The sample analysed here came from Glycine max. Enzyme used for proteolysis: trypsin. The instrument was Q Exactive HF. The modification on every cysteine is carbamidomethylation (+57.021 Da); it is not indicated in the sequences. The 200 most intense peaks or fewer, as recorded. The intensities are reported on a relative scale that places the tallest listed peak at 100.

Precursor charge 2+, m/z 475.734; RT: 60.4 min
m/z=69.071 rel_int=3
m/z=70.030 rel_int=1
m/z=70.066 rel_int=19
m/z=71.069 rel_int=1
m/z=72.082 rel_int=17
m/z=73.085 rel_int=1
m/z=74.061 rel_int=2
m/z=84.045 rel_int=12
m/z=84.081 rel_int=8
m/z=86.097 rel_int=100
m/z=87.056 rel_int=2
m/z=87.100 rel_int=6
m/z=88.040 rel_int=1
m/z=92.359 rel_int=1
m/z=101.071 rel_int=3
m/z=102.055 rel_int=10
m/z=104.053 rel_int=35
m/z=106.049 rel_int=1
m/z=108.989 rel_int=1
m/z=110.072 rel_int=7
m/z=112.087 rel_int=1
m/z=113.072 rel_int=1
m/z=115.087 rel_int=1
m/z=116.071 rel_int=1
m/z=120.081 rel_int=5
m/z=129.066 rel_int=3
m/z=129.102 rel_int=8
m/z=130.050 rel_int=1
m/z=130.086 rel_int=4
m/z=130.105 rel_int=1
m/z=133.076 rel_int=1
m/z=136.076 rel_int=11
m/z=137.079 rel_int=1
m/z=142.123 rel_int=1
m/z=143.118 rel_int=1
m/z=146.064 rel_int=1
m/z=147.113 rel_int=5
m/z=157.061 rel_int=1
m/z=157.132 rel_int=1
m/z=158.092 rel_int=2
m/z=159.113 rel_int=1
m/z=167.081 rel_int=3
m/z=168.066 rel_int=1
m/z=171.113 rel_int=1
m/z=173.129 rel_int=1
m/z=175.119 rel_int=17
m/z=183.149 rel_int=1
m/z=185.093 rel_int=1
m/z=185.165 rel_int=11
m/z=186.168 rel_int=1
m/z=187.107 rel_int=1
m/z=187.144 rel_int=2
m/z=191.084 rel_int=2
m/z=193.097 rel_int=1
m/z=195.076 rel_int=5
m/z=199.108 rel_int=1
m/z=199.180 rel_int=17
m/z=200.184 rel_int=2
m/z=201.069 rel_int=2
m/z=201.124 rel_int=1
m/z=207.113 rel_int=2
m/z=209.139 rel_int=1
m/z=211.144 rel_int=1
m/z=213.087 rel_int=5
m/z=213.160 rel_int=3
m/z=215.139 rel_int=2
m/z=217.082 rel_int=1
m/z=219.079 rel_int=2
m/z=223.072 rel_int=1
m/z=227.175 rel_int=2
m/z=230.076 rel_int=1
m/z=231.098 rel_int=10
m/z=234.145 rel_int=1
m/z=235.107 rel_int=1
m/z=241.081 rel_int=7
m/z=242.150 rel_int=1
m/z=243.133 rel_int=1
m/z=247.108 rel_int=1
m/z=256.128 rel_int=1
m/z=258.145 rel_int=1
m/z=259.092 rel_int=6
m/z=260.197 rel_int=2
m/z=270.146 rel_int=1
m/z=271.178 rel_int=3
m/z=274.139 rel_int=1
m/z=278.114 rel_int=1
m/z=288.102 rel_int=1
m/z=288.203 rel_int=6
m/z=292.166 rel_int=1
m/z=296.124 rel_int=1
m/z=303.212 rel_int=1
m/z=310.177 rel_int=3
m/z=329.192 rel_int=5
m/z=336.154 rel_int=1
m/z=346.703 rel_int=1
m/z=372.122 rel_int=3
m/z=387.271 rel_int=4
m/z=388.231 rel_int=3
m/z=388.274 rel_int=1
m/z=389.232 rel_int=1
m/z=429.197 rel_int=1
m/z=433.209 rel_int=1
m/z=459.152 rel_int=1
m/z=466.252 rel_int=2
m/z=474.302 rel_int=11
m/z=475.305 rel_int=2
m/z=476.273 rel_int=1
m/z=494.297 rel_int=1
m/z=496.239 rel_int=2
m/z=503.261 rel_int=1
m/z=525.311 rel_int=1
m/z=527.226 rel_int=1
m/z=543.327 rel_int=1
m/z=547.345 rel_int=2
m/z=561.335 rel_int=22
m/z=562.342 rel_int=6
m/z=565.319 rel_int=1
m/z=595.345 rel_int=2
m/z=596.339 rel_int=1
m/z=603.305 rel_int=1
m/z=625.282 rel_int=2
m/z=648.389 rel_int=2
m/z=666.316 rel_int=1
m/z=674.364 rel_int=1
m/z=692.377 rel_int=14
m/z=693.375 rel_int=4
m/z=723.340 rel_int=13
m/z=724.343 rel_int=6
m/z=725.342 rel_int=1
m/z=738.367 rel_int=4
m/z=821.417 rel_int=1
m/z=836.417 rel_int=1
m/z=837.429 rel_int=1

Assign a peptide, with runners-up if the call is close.
EEMSSVLR - confident

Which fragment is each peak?
72.082 [immonium V] | 73.085 [immonium V+i] | 84.045 [immonium E-18] | 86.097 [immonium L/I] | 87.100 [immonium L/I+i] | 102.055 [a1] | 104.053 [immonium M] | 112.087 [immonium R-17] | 158.092 [y1-17] | 159.113 [int. SV-28] | 175.119 [y1] | 185.165 [int. VL-28] | 186.168 [int. VL-28+i] | 187.107 [int. SV] | 191.084 [int. MS-28] | 201.069 [int. MS-18] | 213.160 [int. VL] | 219.079 [int. MS] | 231.098 [a2] | 241.081 [b2-18] | 256.128 [int. SSV-18] | 259.092 [b2] | 271.178 [y2-17] | 274.139 [int. SSV] | 288.203 [y2] | 372.122 [b3-18] | 387.271 [y3] | 388.274 [y3+i] | 459.152 [b4-18] | 543.327 [y5-18] | 561.335 [y5] | 562.342 [y5+i] | 674.364 [y6-18] | 692.377 [y6] | 693.375 [y6+i] | 821.417 [y7]